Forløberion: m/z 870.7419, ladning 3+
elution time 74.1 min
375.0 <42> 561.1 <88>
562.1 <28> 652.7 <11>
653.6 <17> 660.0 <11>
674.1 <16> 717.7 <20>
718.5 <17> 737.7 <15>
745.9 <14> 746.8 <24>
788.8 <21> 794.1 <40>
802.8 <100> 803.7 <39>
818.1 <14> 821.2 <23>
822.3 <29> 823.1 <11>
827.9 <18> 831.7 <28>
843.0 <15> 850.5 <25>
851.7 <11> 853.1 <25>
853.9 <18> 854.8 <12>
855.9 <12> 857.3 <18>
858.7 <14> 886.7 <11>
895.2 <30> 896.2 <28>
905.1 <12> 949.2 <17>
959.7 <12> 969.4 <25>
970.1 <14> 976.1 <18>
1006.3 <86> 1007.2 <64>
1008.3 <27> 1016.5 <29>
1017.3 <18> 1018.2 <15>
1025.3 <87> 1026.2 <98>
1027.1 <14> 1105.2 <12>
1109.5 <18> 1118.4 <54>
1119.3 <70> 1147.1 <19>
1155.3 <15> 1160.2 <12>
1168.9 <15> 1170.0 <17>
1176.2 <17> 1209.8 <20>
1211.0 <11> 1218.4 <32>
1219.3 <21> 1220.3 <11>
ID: YHPDM[Oxidation]PAFESDQGIGQFLWTVR (confident, 99%)
Modifications: oxidation on M5 | Molecular formula: C119H168N30O35S | Calculated mass: 2609.2009 Da | Error: +1.1 ppm | Bonds covered: 12 of 21 | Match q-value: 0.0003 | Observed mass: 2609.204 Da | Order not shown by the fragments: Y1-H2, P3-M5, P6-D11, G15-Q16
Explained peaks: 375.0 -> y(3), 561.1 -> y(4), 562.1 -> y(4) M+1, 652.7 -> y(11)(2+), 653.6 -> b(11)(2+), 660.0 -> b(5), 674.1 -> y(5), 717.7 -> b(12)(2+), 802.8 -> b(14)(2+), 821.2 -> y(6), 822.3 -> b(15)-18(2+), 895.2 -> b(16)(2+), 959.7 -> b(17)-18(2+), 976.1 -> y(17)(2+), 1006.3 -> y(8), 1007.2 -> y(8) M+1, 1025.3 -> b(18)(2+), 1118.4 -> b(19)(2+), 1119.3 -> y(9), 1155.3 -> y(20)(2+), 1168.9 -> b(20)(2+), 1218.4 -> b(21)(2+)

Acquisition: The proteins underwent trypsin digestion. Tandem mass spectra were obtained by CID. The fragment scans are low resolution (about ±0.5 m/z).